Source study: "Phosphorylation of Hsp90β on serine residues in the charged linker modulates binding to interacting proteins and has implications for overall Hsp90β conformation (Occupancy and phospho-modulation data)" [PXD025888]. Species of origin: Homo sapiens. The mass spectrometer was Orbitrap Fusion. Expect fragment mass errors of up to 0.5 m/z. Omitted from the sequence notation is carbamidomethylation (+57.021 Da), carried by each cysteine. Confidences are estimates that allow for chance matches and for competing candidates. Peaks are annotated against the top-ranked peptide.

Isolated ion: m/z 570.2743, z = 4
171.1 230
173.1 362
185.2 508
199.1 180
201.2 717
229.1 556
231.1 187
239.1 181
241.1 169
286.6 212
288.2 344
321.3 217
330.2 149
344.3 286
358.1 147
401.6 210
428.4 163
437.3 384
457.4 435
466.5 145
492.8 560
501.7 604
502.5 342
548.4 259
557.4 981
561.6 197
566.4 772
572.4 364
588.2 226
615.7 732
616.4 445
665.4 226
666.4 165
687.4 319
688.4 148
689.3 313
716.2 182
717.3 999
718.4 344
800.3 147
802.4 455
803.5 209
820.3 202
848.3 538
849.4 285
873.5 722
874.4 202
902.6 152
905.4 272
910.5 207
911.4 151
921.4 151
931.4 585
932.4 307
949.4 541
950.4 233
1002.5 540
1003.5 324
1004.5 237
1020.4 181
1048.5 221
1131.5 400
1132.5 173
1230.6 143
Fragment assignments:
185.2 y1
321.3 y2
457.4 y3
572.4 y4
687.4 y5
344.3 y5(2+)
802.4 y6
873.5 y7
437.3 y7(2+)
1002.5 y8
501.7 y8(2+)
1131.5 y9
566.4 y9(2+)
1230.6 y10
615.7 y10(2+)
665.4 y11(2+)
716.2 y12(2+)
910.5 y15(2+)
330.2 b2
588.2 b4
717.3 b5
848.3 b6
949.4 b7
1048.5 b8
931.4 b7-18
820.3 a6
921.4 a7
1020.4 a8
688.4 y5 13C
718.4 b5 13C
803.5 y6 13C
849.4 b6 13C
874.4 y7 13C
932.4 b7-18 13C
950.4 b7 13C
1003.5 y8 13C
1132.5 y9 13C
Best match: YR[Label:13C(6)15N(4)]EEEMTVVEEADDDK[Label:13C(6)15N(2)]K[Label:13C(6)15N(2)]R[Label:13C(6)15N(4)]
Certainty: 99%
Mods: a heavy SILAC label on R2, a heavy SILAC label on K16, a heavy SILAC label on K17 and a heavy SILAC label on R18
Molecular formula: C68[13C]24H148N14[15N]12O37S
Theoretical neutral mass: 2277.0669 Da
From protein: Beta-catenin-like protein 1 (CTNNBL1, Q8WYA6)